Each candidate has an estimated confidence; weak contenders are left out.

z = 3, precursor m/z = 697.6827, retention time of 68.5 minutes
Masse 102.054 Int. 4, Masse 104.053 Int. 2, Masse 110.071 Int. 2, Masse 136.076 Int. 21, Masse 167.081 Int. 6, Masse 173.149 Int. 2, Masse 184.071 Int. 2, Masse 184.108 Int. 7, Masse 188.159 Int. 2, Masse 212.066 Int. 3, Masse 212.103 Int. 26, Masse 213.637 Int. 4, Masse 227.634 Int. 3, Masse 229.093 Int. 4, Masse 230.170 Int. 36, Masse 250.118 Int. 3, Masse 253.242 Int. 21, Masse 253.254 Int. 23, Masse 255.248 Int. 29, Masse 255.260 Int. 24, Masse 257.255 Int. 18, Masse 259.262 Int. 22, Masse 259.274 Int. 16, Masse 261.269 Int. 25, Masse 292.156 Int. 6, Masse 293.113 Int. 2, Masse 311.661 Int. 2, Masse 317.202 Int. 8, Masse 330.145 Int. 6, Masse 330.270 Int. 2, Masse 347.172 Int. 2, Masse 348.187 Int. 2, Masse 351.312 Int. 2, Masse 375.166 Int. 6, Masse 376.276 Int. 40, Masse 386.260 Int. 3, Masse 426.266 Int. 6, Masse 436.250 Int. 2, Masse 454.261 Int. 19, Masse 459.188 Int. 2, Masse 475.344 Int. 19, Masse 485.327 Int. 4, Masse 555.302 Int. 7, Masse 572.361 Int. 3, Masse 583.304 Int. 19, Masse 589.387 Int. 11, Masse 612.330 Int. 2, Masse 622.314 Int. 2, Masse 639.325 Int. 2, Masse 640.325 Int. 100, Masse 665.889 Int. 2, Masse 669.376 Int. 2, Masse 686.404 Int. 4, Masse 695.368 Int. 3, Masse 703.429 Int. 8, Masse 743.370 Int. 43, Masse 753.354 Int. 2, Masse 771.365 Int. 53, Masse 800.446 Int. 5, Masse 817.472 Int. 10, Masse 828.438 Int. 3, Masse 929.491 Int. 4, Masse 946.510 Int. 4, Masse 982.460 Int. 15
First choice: (tmt)-SHEGMPNYENNNVK(tmt)
Chance of being right: 99%
Runners-up: nothing close
Modified residues: a TMT 6/10/11-plex tag on the N-terminus and a TMT 6/10/11-plex tag on K14 | Molecular formula: C83[13C]8H141N23[15N]2O29S | Mass error: +0.3 ppm | Cleavages seen: 12 of 13 | Protein's organism: Mytilus galloprovincialis | Observed mass: 2090.026 Da
Ions assigned: imm E at 102.054; imm M at 104.053; imm H at 110.071; imm Y at 136.076; int PN-CO at 184.108; int PN at 212.103; b2²⁺ at 227.634; int NN at 229.093; tag ion at 230.170; b3²⁺ at 292.156; int YE at 293.113; b4-H2O²⁺ at 311.661; b1 at 317.202; int PNY at 375.166; y1 at 376.276; a2 at 426.266; b2-H2O at 436.250; b2 at 454.261; y2 at 475.344; y3-NH3 at 572.361; b3 at 583.304; y3 at 589.387; a4 at 612.330; b4-H2O at 622.314; b4 at 640.325; y4-NH3 at 686.404; y4 at 703.429; a5 at 743.370; b5-H2O at 753.354; b5 at 771.365; y5-NH3 at 800.446; y5 at 817.472; y6-NH3 at 929.491; y6 at 946.510; b7 at 982.460

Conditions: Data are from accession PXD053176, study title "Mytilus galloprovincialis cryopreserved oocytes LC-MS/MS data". In terms of species, the sample is from Mytilus galloprovincialis. Conditions of this sample: material: oocytes; multiplexed conditions: seawater control, DMSO 1.5 M, ethylene glycol 1.5 M, each cryoprotectant with flash freezing or monitored slow freezing; fraction: 3. Proteolytic enzyme: trypsin. Acquisition instrument: LTQ Orbitrap Elite.